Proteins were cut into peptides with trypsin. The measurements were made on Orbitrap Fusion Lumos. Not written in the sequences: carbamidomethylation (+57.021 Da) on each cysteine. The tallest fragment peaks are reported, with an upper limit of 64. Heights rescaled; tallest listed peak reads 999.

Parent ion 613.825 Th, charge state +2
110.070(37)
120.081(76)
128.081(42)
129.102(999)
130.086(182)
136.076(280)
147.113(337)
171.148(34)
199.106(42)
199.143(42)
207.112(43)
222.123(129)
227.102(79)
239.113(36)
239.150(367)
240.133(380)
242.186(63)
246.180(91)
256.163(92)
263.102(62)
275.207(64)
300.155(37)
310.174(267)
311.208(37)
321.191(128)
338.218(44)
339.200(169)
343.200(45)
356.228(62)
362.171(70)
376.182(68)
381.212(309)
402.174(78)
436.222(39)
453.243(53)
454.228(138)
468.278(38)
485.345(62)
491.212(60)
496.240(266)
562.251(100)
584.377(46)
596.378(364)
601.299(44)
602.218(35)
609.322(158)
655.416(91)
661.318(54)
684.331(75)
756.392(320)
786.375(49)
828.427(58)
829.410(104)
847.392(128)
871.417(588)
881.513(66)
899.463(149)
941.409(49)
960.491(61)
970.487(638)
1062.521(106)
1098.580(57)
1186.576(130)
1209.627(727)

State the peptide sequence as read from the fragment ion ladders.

The precursor has m/z 613.825 and charge 2+, which gives a neutral mass of 1225.635 Da.

y ladder, starting at 19.018 for water plus a proton, read from the C-terminus:
y1 147.113: +128.095 = K
y2 310.174: +163.061 = Y
y3 381.212: +71.038 = A
y4 496.240: +115.028 = D
y5 609.322: +113.082 = L/I
y6 756.392: +147.070 = F
y7 871.417: +115.025 = D
y8 970.487: +99.070 = V
y9 1098.580: +128.093 = K
Final y -> MH+: 128.06 = Q

The peptide in the match is QKVDFIDAYK, at 1225.634 Da by calculation. These steps cannot tell L from I.

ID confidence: very strong
Peak assignments: [(120.081, "imm F"), (129.102, "y1-H2O"), (130.086, "y1-NH3"), (136.076, "imm Y"), (147.113, "y1"), (239.150, "b2-H2O"), (240.133, "b2-NH3"), (263.102, "internal DF"), (300.155, "internal IDA"), (310.174, "y2"), (338.218, "b3-H2O"), (339.200, "b3-NH3"), (356.228, "b3"), (362.171, "internal VDF"), (381.212, "y3"), (453.243, "b4-H2O"), (454.228, "b4-NH3"), (491.212, "internal DFID"), (496.240, "y4"), (601.299, "b5-NH3"), (609.322, "y5"), (756.392, "y6"), (828.427, "b7-H2O"), (829.410, "b7-NH3"), (871.417, "y7"), (899.463, "b8-H2O"), (970.487, "y8"), (1062.521, "b9-H2O"), (1098.580, "y9")]